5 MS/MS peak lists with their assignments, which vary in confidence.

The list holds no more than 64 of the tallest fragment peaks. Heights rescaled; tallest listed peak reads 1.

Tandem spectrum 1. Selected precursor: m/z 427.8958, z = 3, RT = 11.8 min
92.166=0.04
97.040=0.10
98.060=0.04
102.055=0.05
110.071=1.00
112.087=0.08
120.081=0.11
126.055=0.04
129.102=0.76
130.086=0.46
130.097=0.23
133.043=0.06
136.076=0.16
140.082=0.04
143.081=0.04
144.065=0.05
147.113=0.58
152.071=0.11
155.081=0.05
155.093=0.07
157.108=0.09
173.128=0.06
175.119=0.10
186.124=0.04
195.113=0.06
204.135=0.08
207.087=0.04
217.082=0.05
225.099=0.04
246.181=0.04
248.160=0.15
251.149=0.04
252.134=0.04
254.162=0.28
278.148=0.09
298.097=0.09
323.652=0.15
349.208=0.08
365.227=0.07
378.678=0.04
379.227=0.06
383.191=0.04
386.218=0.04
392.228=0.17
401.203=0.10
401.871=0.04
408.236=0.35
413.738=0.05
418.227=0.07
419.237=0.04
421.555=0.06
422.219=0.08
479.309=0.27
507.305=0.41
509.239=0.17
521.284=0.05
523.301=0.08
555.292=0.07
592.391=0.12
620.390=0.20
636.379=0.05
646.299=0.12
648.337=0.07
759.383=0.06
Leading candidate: RPP(ox)GVLHC(cam)TTK
Confidence in the match: low
Could also be: n/a
Peak identities:
mz,ion
110.071,imm(H)
112.087,imm(R-NH3)
129.102,y1-H2O+
130.086,y1-NH3+
133.043,imm(C(cam))
147.113,y1+
248.160,y2+
254.162,b2+
323.652,y5++
349.208,y3+
422.219,precursor-NH3+++
509.239,y4+
523.301,b5+
636.379,b6+
646.299,y5+
759.383,y6+

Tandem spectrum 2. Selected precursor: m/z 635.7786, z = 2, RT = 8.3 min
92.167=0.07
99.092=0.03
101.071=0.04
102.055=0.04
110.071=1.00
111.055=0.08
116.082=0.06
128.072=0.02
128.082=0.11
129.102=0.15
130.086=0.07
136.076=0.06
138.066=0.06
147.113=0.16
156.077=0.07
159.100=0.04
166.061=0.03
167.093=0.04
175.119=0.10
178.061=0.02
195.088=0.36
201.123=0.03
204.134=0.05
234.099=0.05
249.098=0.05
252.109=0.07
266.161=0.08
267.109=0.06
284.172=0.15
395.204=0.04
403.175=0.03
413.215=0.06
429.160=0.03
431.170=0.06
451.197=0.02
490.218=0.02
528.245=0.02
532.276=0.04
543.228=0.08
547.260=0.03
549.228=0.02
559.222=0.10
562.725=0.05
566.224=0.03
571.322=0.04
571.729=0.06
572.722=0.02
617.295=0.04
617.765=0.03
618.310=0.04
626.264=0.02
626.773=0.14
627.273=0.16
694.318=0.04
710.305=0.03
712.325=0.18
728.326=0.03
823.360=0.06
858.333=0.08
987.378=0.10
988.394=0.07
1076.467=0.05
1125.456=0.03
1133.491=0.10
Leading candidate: none found

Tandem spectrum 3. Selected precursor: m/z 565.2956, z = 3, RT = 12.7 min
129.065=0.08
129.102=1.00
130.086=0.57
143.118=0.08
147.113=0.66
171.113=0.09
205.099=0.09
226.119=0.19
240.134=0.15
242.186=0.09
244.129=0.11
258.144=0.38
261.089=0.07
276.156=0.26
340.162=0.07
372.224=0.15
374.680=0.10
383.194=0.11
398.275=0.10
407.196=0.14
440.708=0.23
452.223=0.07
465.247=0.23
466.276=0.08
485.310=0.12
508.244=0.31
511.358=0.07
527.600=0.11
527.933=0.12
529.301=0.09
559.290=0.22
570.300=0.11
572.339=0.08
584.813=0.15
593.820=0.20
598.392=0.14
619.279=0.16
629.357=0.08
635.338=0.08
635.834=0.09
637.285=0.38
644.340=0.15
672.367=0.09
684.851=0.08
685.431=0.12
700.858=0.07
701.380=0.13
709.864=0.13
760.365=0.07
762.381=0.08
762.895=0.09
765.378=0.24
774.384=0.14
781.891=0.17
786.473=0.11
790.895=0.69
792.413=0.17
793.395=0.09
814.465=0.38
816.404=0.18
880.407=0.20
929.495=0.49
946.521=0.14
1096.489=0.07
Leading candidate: LGGK(me3)LSSEDKETMEK
Confidence in the match: high
Could also be: n/a
Peak identities:
mz,ion
129.102,y1-H2O+
130.086,y1-NH3+
143.118,a2+
147.113,y1+
171.113,b2+
244.129,DK internal
258.144,y2-H2O+
261.089,ME internal
276.156,y2+
374.680,y6-NH3++
383.194,y6++
398.275,b4+
407.196,y3+
440.708,y7++
465.247,b9++
508.244,y4+
511.358,b5+
527.600,y14+++
527.933,y14+++ iso1
529.301,b10++
559.290,precursor-H2O+++
584.813,b11-H2O++
593.820,b11++
598.392,b6+
619.279,y5-H2O+
635.338,b12-H2O++
635.834,b12-NH3++
637.285,y5+
644.340,b12++
685.431,b7+
700.858,b13-H2O++
709.864,b13++
762.381,y13++
765.378,y6+
774.384,b14++
781.891,y14-H2O++
786.473,a8+
790.895,y14++
814.465,b8+
880.407,y7+
929.495,b9+
1096.489,y9+

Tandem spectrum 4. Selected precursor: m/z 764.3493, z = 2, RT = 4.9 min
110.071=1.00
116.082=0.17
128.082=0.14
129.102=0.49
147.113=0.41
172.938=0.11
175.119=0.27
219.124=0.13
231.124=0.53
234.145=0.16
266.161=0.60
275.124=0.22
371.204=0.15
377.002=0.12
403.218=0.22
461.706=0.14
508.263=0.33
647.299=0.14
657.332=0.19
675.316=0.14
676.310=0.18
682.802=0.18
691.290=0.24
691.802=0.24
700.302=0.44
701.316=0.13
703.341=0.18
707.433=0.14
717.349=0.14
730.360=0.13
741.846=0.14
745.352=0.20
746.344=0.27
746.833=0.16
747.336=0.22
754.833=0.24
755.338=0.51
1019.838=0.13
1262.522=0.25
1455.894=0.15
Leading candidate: none found

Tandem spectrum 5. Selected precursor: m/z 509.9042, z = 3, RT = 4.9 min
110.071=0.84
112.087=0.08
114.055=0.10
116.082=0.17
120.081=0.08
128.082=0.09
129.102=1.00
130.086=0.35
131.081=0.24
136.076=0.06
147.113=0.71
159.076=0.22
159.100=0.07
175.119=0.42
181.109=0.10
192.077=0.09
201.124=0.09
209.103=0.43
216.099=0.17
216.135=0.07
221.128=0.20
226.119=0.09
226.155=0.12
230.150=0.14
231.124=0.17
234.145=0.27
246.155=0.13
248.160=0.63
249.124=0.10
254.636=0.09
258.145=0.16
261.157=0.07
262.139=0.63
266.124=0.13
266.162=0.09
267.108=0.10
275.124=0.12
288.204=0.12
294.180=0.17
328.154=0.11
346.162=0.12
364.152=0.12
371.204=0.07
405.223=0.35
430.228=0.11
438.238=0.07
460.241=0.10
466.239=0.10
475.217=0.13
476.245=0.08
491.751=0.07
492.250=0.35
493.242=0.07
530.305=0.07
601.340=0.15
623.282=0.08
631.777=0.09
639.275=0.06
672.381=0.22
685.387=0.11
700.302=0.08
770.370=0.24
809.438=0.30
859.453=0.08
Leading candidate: no reliable match

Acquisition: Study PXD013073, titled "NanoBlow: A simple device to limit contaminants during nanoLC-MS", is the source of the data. This sample is of Mus musculus origin. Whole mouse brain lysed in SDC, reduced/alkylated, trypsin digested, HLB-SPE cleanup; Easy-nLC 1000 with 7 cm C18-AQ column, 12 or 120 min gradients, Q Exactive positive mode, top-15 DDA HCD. Proteins were proteolysed with trypsin. Fragmentation was carried out by HCD, with Q Exactive as the instrument.